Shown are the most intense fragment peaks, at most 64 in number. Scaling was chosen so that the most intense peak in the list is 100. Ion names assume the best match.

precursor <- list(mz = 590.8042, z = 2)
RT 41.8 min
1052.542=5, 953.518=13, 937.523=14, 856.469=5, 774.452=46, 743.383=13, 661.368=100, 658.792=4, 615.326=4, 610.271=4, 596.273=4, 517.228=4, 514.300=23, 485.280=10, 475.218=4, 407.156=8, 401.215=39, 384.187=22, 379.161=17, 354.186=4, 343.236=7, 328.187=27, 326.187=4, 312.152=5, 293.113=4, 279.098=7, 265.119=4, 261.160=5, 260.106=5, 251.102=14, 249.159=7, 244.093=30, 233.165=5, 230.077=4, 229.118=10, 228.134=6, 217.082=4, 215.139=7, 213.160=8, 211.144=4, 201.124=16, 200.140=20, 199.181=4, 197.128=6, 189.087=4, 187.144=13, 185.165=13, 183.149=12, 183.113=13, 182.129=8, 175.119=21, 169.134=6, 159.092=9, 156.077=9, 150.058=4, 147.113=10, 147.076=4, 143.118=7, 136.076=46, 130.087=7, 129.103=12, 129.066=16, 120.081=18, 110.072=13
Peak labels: 175.119 [y1+], 401.215 [y3+], 514.300 [y4+], 661.368 [y5+], 774.452 [y6+], 937.523 [y7+], 1052.542 [y8+], 129.066 [b2+], 244.093 [b3+], 407.156 [b4+], 384.187 [y3-NH3+], 379.161 [a4+], 183.149 [IP-CO internal], 211.144 [IP internal], 233.165 [IF-CO internal], 251.102 [DY-CO internal], 261.160 [IF internal], 279.098 [DY internal], 120.081 [imm F], 136.076 [imm Y]
Matches: {"GADYIFIPER": "99%"}
Calculated mass: 1179.5924 Da
Mass error: +1.2 ppm
Explained intensity: 56%
Cleavages seen: 7 of 9
Residues the ladder does not order: G1-A2, P8-E9

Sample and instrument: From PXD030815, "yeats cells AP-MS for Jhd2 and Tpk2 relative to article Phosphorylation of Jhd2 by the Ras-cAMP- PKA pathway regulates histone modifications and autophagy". Sample: Saccharomyces cerevisiae. Peptides were produced with trypsin as the protease. Mass spectrometer: Q Exactive HF. Fragmentation method: HCD.